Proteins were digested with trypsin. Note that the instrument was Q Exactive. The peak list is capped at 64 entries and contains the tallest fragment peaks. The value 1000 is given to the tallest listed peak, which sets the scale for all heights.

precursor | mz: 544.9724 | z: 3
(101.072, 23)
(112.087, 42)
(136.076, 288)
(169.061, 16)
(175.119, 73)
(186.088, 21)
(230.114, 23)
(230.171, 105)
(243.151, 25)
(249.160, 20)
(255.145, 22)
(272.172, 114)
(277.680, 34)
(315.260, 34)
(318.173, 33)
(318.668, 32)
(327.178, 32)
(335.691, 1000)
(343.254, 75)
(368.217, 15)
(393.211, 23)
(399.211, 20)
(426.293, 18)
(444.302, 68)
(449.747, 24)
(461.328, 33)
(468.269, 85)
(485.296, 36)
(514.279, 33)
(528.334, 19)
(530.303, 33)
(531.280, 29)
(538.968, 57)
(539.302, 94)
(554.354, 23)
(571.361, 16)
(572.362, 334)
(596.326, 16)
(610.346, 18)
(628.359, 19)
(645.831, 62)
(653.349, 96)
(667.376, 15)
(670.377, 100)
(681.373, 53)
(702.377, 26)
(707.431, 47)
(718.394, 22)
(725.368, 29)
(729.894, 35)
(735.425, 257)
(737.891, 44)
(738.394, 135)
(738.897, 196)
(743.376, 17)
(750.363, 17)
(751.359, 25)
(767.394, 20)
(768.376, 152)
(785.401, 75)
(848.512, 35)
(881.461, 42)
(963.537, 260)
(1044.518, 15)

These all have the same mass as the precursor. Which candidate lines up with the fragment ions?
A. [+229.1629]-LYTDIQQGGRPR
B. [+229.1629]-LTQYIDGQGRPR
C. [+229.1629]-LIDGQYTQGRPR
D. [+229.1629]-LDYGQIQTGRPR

[+229.1629]-LTQYIDGQGRPR, candidate B. Count the b and y ions that match: 11 for A, 18 for B, 9 for C and 8 for D.

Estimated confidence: 99%
Peak assignments: [(101.072, "Q immonium"), (112.087, "R-NH3 immonium"), (136.076, "Y immonium"), (175.119, "y1"), (186.088, "GQ internal"), (230.114, "TQ internal"), (230.171, "intact tag"), (243.151, "y4^2+"), (255.145, "y2-NH3"), (272.172, "y2"), (315.260, "a1"), (327.178, "y6-NH3^2+"), (335.691, "y6^2+"), (343.254, "b1"), (399.211, "GQGR internal"), (426.293, "b2-H2O"), (444.302, "b2"), (449.747, "y8^2+"), (468.269, "y4-NH3"), (485.296, "y4"), (531.280, "y9^2+"), (538.968, "p-H2O^3+"), (539.302, "p-NH3^3+"), (554.354, "b3-H2O"), (572.362, "b3"), (596.326, "y5-NH3"), (645.831, "y11^2+"), (653.349, "y6-NH3"), (670.377, "y6"), (681.373, "b10^2+"), (707.431, "a4"), (718.394, "b4-NH3"), (729.894, "b11^2+"), (735.425, "b4"), (767.394, "y7-H2O"), (768.376, "y7-NH3"), (785.401, "y7"), (848.512, "b5"), (881.461, "y8-NH3"), (963.537, "b6"), (1044.518, "y9-NH3")]